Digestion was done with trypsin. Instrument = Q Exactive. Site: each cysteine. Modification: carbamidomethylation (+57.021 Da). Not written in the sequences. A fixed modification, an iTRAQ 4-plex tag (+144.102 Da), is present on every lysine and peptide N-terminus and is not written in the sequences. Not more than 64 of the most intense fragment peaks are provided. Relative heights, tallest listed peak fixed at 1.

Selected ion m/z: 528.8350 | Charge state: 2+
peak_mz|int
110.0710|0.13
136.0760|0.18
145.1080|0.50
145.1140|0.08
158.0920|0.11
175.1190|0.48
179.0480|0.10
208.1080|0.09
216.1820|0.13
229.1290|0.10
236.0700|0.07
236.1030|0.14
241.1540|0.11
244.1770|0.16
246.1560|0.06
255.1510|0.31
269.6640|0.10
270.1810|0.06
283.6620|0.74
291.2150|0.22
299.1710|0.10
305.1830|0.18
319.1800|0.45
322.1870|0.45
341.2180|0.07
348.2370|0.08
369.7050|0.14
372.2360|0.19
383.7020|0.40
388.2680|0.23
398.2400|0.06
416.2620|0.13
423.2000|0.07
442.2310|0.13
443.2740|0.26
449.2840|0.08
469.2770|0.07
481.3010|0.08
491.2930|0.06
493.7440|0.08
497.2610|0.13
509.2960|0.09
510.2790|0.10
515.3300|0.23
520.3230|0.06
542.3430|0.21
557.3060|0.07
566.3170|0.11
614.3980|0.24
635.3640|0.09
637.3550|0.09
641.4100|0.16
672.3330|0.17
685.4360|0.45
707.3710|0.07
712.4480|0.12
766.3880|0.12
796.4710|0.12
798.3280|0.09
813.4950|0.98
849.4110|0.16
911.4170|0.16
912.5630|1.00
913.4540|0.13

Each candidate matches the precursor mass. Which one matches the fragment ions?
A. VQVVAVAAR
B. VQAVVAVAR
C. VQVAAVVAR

B (VQAVVAVAR).

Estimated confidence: 99%
Peak identities: {"813.4950": "y8", "145.1080": "intact tag", "175.1190": "y1", "685.4360": "y7", "443.2740": "b3", "614.3980": "y6", "515.3300": "y5", "542.3430": "b4", "372.2360": "b2", "244.1770": "b1", "641.4100": "b5", "416.2620": "y4", "216.1820": "a1", "796.4710": "y8-NH3", "712.4480": "b6", "158.0920": "y1-NH3", "299.1710": "internal QAV", "229.1290": "y2-NH3", "341.2180": "internal AVVA", "270.1810": "internal AVV", "398.2400": "internal QAVV", "246.1560": "y2", "520.3230": "prec-NH3 2+"}